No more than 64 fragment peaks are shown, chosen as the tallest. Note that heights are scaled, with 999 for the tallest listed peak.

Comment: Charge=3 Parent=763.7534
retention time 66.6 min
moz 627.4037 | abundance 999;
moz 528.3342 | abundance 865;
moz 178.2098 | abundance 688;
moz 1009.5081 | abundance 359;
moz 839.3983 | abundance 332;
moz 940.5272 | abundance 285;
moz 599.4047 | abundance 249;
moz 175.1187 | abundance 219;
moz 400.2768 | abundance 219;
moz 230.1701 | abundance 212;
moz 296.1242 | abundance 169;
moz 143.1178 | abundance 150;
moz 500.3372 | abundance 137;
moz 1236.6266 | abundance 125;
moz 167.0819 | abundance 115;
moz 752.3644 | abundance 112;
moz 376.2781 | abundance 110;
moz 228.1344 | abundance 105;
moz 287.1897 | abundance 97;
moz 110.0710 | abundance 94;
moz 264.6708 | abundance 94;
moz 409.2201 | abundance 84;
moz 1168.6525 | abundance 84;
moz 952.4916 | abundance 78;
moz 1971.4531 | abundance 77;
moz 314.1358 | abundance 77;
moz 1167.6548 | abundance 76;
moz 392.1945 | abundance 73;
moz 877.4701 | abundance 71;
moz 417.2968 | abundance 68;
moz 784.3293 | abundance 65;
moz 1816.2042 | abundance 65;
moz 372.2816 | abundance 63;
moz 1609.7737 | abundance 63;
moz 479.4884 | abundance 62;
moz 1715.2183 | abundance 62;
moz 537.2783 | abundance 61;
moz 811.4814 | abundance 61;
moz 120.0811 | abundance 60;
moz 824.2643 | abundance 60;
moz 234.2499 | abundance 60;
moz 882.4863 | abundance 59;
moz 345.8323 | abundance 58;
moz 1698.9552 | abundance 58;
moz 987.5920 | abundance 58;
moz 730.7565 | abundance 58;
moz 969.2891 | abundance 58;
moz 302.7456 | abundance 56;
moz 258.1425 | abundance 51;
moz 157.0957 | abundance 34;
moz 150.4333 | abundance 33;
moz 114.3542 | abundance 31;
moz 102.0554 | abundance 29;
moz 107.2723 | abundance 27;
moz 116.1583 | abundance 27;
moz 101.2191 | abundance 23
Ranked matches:
  [TMT6plex]-GLQVPSELGGLGLSNTQYAR (confident, 99%)
Modifications: a TMT 6/10/11-plex tag on the N-terminus
Molecular formula: C97[13C]4H166N27[15N]O32
Calculated monoisotopic mass: 2288.2327 Da
Error: +2.5 ppm
Taxon: Mus musculus
Observed mass: 2288.238 Da
Termini: one end was not made by the enzyme
Interpreted peaks: y(1) = 175.1187 | y(3) = 409.2201 | y(4) = 537.2783 | y(6) = 752.3644 | y(7) = 839.3983 | y(8) = 952.4916 | y(9) = 1009.5081 | y(12) = 1236.6266 | b(1) = 287.1897 | b(2) = 400.2768 | b(3) = 528.3342 | b(4) = 627.4037 | b(6) = 811.4814 | b(7) = 940.5272 | b(10) = 1167.6548 | y(3)-NH3 = 392.1945 | a(2) = 372.2816 | a(3) = 500.3372 | a(4) = 599.4047 | internal QV = 228.1344 | internal GLS = 258.1425 | internal PSE-H2O = 296.1242 | internal PSE = 314.1358 | imm E = 102.0554 | intact tag = 230.1701 | b(10) 13C = 1168.6525

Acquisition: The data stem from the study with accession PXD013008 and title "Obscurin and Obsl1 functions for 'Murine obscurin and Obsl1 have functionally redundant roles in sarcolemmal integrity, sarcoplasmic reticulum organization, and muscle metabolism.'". Sample from Mus musculus. Conditions of this sample: run type: fraction series; material: tibialis anterior muscle. The protease here was trypsin. Spectra were acquired by HCD fragmentation; the instrument was LTQ Orbitrap Elite.